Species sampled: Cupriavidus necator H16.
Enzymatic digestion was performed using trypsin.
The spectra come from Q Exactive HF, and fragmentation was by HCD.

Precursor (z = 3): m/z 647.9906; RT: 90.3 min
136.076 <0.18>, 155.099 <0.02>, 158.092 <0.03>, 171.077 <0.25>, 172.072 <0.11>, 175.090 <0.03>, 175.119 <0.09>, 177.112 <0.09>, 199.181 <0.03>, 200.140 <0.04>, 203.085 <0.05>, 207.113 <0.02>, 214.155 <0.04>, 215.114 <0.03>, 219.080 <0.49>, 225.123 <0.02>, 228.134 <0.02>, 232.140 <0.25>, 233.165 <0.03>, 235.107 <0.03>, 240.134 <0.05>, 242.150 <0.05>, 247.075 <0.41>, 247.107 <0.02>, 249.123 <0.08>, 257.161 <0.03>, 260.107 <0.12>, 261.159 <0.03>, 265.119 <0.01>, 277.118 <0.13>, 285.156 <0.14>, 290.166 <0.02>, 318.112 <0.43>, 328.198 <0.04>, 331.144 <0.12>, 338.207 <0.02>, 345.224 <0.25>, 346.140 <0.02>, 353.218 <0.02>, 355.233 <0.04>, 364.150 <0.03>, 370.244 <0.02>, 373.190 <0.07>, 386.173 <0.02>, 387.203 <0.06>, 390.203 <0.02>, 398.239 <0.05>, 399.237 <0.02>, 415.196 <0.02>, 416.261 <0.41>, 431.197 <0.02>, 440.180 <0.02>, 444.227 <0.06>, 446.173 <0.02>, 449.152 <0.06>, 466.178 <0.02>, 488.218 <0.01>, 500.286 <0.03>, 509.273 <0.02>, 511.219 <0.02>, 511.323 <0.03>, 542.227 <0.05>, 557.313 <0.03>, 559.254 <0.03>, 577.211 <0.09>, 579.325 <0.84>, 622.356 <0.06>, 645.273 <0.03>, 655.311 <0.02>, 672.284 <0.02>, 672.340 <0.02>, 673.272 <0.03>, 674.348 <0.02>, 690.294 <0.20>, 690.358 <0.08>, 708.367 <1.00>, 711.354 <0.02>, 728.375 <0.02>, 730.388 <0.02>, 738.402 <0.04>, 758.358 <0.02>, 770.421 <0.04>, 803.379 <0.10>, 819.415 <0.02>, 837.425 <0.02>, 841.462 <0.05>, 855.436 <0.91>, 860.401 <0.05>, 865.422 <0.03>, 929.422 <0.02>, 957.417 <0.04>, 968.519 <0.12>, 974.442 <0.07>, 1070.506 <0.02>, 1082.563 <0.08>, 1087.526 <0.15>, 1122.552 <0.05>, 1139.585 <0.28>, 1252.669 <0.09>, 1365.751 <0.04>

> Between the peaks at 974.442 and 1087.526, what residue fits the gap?
Spacing 113.084 -> leucine or isoleucine (L/I), residue mass 113.084.

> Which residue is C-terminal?
R = arginine.

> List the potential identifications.
DMAMQLLGNLFEYALGR (99%)

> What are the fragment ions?
136.076: imm(Y); 158.092: y1-NH3; 172.072: int. GN; 175.090: int. MA-CO; 175.119: y1; 200.140: int. NL-CO; 203.085: int. MA; 207.113: int. YA-CO; 214.155: int. QL-CO; 215.114: y2-NH3; 219.080: a2; 228.134: int. NL; 232.140: y2; 233.165: int. LF-CO; 235.107: int. YA; 242.150: int. QL; 247.075: b2; 249.123: int. FE-CO; 260.107: int. MQ; 261.159: int. LF; 277.118: int. FE; 285.156: int. LGN; 290.166: y5^2; 318.112: b3; 328.198: y3-NH3; 331.144: int. AMQ; 345.224: y3; 346.140: int. EYA-H2O; 355.233: int. QLL; 364.150: int. EYA; 373.190: int. MQL; 390.203: int. LFE; 398.239: int. LLGN; 399.237: y4-NH3; 416.261: y4; 440.180: int. FEY; 444.227: int. AMQL; 449.152: b4; 511.219: int. FEYA; 577.211: b5; 579.325: y5; 672.284: b6-H2O; 673.272: b6-NH3; 690.294: b6; 690.358: y6-H2O; 708.367: y6; 738.402: y13-H2O^2; 803.379: b7; 837.425: y7-H2O; 855.436: y7; 860.401: b8; 957.417: b9-NH3; 968.519: y8; 974.442: b9; 1070.506: b10-NH3; 1082.563: y9; 1087.526: b10; 1122.552: y10-NH3; 1139.585: y10; 1252.669: y11; 1365.751: y12

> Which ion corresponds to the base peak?
Assignment for m/z 708.367: y6, i.e. the last 6 residues (EYALGR), charge 1+.